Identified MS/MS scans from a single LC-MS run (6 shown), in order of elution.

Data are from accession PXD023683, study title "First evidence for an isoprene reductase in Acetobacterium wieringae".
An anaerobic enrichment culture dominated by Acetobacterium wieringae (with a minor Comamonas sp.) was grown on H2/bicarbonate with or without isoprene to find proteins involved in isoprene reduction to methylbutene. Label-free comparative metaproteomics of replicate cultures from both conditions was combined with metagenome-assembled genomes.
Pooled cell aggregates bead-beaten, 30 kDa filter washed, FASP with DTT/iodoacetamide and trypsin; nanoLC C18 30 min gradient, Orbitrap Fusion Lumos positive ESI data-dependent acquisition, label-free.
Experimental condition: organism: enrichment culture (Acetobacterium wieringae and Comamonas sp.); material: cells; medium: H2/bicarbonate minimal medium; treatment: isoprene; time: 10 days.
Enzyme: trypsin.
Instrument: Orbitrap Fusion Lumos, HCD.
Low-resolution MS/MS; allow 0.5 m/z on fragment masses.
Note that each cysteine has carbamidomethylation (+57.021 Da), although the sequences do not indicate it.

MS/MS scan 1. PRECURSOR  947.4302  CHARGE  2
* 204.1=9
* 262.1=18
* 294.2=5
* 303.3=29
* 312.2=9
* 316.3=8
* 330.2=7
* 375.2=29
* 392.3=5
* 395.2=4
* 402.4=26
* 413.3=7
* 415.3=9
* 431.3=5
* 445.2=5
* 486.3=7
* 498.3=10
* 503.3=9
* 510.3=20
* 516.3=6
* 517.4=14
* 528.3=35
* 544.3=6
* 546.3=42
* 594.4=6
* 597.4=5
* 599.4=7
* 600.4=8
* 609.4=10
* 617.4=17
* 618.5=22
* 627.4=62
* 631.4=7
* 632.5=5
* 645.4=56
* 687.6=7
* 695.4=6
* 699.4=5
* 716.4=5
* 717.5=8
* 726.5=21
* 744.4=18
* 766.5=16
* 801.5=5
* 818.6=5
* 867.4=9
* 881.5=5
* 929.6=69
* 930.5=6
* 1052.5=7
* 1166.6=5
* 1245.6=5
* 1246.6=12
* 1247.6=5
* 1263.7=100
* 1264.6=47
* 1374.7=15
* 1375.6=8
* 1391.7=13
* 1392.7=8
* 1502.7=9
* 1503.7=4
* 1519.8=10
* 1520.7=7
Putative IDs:
  M[Oxidation]NLQQPNGNDATGTFNR | 99%
Modified residues: oxidation on M1; Formula: C76H120N26O29S; Intensity explained: 37%; Observed mass: 1892.846 Da
Fragment annotation: y12 at 1263.7; y12 M+1 at 1264.6; b3 at 375.2; b2 at 262.1; y7 at 766.5; y13-17 at 1374.7; y13 at 1391.7; y12-17 at 1246.6; y14 at 1519.8; y9^2+ at 498.3; y14-17 at 1502.7; b4 at 503.3; y13-17 M+1 at 1375.6; y13 M+1 at 1392.7; y10 at 1052.5; b4-17 at 486.3; b5 at 631.4; y14 M+1 at 1520.7; y6 at 695.4; y5 at 594.4; y12-18 at 1245.6; y11 at 1166.6; y12-17 M+1 at 1247.6; y14-17 M+1 at 1503.7

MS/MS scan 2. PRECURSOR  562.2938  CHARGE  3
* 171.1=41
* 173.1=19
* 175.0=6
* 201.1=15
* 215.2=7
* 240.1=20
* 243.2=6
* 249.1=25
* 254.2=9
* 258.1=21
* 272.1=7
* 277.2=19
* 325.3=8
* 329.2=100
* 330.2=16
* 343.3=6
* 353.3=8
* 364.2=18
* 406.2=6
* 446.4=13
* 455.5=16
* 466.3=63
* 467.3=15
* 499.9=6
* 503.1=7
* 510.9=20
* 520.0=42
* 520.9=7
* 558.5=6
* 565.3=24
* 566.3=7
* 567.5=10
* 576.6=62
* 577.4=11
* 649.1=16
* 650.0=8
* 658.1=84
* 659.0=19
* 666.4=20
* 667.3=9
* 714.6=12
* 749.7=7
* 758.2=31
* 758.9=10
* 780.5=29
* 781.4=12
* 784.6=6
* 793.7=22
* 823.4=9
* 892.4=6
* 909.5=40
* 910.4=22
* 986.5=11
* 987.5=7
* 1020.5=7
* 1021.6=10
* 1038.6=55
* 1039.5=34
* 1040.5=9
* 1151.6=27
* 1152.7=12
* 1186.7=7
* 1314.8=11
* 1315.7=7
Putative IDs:
  VASLYLEENTVHPGR | 99%
Modified residues: none; Formula: C74H117N21O24; Intensity explained: 74%; Observed mass: 1683.860 Da
Fragment annotation: y3 at 329.2; y11^2+ at 658.1; y4 at 466.3; y10^2+ at 576.6; y9 at 1038.6; y9^2+ at 520.0; b2 at 171.1; y8 at 909.5; y9 M+1 at 1039.5; y13^2+ at 758.2; y7 at 780.5; y10 at 1151.6; y5 at 565.3; y8 M+1 at 910.4; y14^2+ at 793.7; b3 at 258.1; b3-18 at 240.1; y6 at 666.4; y8^2+ at 455.5; y4 M+1 at 467.3; y8-18^2+ at 446.4; y7 M+1 at 781.4; y10 M+1 at 1152.7; y12^2+ at 714.6; y11 at 1314.8; y10-18^2+ at 567.5; y6 M+1 at 667.3; b4-18 at 353.3; y2-17 at 215.2; y5 M+1 at 566.3; y11 M+1 at 1315.7; y9-18 at 1020.5; a4 at 343.3; y14-18^2+ at 784.6; y8-17 at 892.4; y1 at 175.0

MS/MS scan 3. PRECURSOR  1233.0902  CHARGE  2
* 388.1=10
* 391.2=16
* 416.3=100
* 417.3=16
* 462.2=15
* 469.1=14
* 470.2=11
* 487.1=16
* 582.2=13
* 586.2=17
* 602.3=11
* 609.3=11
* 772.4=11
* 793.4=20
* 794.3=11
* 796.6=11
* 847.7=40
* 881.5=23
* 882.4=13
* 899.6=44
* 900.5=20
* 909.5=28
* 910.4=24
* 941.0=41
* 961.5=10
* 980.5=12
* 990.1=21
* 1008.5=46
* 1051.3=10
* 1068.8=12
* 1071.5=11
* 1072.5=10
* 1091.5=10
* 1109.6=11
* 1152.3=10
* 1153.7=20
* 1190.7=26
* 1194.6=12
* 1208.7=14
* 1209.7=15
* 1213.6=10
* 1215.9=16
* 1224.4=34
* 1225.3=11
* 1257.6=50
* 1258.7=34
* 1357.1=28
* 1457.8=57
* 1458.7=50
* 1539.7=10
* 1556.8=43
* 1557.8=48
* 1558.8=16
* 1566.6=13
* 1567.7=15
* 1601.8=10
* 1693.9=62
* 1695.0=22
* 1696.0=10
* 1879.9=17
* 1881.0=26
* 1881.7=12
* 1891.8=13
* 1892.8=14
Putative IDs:
  GSNEVVWHVTVGEGDSPIADGPSR | 99%
Modified residues: none; Formula: C105H161N31O38; Intensity explained: 65%; Observed mass: 2464.166 Da
Fragment annotation: y4 at 416.3; y17 at 1693.9; y15 at 1457.8; y15 M+1 at 1458.7; y13 at 1257.6; y16 M+1 at 1557.8; b9 at 1008.5; y9 at 899.6; y16 at 1556.8; y17^2+ at 847.7; precursor-18^2+ at 1224.4; y13 M+1 at 1258.7; b8 at 909.5; b11-18 at 1190.7; a8 at 881.5; y17 M+1 at 1695.0; y19^2+ at 990.1; y9 M+1 at 900.5; b6 at 586.2; y18 at 1879.9; y4 M+1 at 417.3; b5 at 487.1; b11 at 1208.7; a9 at 980.5; b7 at 772.4; y11 at 1071.5; y6 at 602.3; b10 at 1109.6; b4 at 388.1; b10-18 at 1091.5; y22-18^2+ at 1152.3

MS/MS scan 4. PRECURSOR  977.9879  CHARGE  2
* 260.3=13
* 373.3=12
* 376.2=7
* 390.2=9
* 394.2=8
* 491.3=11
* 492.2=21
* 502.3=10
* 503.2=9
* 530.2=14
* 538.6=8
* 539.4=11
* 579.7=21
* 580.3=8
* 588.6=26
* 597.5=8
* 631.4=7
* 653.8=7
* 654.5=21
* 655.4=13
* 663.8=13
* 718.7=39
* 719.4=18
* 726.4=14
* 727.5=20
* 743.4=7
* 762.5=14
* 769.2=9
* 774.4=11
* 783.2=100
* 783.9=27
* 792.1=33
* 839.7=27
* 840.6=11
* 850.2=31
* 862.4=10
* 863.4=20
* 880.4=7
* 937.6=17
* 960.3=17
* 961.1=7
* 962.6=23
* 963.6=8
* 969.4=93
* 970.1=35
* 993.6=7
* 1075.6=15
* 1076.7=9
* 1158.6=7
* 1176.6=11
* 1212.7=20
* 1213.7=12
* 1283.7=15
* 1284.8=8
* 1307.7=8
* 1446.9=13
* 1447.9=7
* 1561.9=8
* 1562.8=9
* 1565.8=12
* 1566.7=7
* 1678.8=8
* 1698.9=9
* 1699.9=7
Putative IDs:
  QQHDYAHITVMEELIK | 99%
Modified residues: none; Formula: C86H135N23O27S; Intensity explained: 54%; Observed mass: 1953.961 Da
Fragment annotation: precursor-18^2+ at 969.4; b13^2+ at 792.1; y14^2+ at 850.2; y8 at 962.6; b4-17 at 492.2; y10 at 1212.7; b12^2+ at 727.5; b7-17 at 863.4; y9 at 1075.6; y11 at 1283.7; y6 at 762.5; b6-17 at 726.4; y12 at 1446.9; y2 at 260.3; y3 at 373.3; y10 M+1 at 1213.7; b13-17 at 1565.8; b4-18 at 491.3; b10-17 at 1176.6; b7-18 at 862.4; y4 at 502.3; y9 M+1 at 1076.7; y14 at 1698.9; y11 M+1 at 1284.8; b3 at 394.2; b10^2+ at 597.5; b14-17 at 1678.8; b11-17 at 1307.7; y8 M+1 at 963.6; y9^2+ at 538.6; y13 at 1561.9; b13-17 M+1 at 1566.7; b8 at 993.6; b6 at 743.4; b7 at 880.4; y14 M+1 at 1699.9; y5 at 631.4; y12 M+1 at 1447.9; b3-18 at 376.2

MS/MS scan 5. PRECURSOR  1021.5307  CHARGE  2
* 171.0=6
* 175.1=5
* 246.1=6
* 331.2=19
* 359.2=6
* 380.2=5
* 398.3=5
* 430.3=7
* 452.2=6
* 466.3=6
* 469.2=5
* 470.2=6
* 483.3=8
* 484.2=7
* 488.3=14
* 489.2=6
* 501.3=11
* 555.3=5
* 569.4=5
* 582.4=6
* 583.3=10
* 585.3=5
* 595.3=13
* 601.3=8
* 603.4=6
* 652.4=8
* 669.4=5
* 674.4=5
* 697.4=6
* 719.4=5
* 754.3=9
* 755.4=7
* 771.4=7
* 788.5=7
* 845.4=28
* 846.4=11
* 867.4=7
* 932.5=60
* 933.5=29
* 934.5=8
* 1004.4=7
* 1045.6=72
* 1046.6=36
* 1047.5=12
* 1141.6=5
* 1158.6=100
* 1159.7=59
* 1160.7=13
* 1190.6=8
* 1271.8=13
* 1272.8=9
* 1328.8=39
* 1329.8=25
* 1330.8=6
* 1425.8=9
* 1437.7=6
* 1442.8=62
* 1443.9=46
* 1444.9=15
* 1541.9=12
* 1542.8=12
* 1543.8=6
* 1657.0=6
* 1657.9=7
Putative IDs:
  GITNDVNGIILSGNADEIAR | 99%
Modified residues: none; Formula: C85H144N26O32; Intensity explained: 78%; Observed mass: 2041.047 Da
Fragment annotation: y11 at 1158.6; y10 at 1045.6; y14 at 1442.8; y9 at 932.5; y11 M+1 at 1159.7; y14 M+1 at 1443.9; y13 at 1328.8; y10 M+1 at 1046.6; y9 M+1 at 933.5; y8 at 845.4; y13 M+1 at 1329.8; y4 at 488.3; y12 at 1271.8; y15 M+1 at 1542.8; y15 at 1541.9; b5 at 501.3; y8 M+1 at 846.4; b6-17 at 583.3; y14-17 at 1425.8; b8-17 at 754.3; y12 M+1 at 1272.8; b5-18 at 483.3; y7 at 788.5; b9-17 at 867.4; b6-18 at 582.4; y3 at 359.2; y5 at 603.4; y4 M+1 at 489.2; y2 at 246.1; b7-17 at 697.4; b2 at 171.0; y16 at 1657.0; y6 at 674.4; y11-17 at 1141.6; y5-18 at 585.3; y1 at 175.1

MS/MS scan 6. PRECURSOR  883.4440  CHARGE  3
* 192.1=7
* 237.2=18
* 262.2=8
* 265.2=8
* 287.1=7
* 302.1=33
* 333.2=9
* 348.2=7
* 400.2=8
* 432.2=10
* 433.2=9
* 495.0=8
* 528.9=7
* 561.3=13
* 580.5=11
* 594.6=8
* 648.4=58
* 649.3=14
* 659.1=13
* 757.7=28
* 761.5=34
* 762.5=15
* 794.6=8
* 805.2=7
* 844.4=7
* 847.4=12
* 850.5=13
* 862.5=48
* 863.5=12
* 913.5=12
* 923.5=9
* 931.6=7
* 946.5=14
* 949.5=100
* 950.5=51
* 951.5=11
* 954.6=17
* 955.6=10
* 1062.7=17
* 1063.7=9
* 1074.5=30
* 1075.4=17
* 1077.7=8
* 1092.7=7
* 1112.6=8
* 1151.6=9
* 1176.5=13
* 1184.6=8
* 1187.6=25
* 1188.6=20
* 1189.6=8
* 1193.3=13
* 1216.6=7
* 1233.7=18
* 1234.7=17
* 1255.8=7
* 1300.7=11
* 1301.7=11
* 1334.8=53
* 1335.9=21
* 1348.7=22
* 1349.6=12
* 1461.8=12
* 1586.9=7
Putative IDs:
  YTTEGASHVGAIIDGNLSTLSEVASR | 99%
Modified residues: none; Formula: C112H182N32O42; Intensity explained: 68%; Observed mass: 2647.310 Da
Fragment annotation: y9 at 949.5; y6 at 648.4; y9 M+1 at 950.5; y8 at 862.5; y7 at 761.5; b11 at 1074.5; b12 at 1187.6; y13 at 1348.7; b12 M+1 at 1188.6; a2 at 237.2; y12 at 1233.7; b11 M+1 at 1075.4; y10 at 1062.7; y12 M+1 at 1234.7; y7 M+1 at 762.5; b9 at 946.5; y6 M+1 at 649.3; y11 at 1176.5; b17^2+ at 850.5; y5 at 561.3; y13 M+1 at 1349.6; y8 M+1 at 863.5; y14 at 1461.8; b8 at 847.4; b13 at 1300.7; b13 M+1 at 1301.7; y4 at 432.2; y3 at 333.2; y10 M+1 at 1063.7; b12^2+ at 594.6; b2 at 265.2; y2 at 262.2; y22^2+ at 1077.7; b3-18 at 348.2; y9-18 at 931.6; y12-17 at 1216.6; b16 at 1586.9; y8-18 at 844.4